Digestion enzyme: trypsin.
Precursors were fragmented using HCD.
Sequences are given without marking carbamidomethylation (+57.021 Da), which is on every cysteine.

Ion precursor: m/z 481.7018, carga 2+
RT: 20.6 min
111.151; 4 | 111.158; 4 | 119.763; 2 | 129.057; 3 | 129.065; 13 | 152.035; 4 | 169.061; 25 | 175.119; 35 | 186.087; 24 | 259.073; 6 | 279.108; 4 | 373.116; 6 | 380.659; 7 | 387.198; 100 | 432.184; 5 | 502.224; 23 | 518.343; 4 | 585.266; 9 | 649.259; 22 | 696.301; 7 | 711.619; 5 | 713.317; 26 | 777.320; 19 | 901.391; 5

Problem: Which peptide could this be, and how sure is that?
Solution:
1. GQQM[+15.9949]DPDR - 99%

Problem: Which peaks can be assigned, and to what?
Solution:
  169.06 b2-NH3
  175.12 y1
  186.09 b2
  387.20 y3
  502.22 y4
  585.27 y5-CH4SO
  649.26 y5
  713.32 y6-CH4SO
  777.32 y6

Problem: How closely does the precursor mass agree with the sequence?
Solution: The mass error is -3.4 ppm, as the calculated m/z is 481.7034.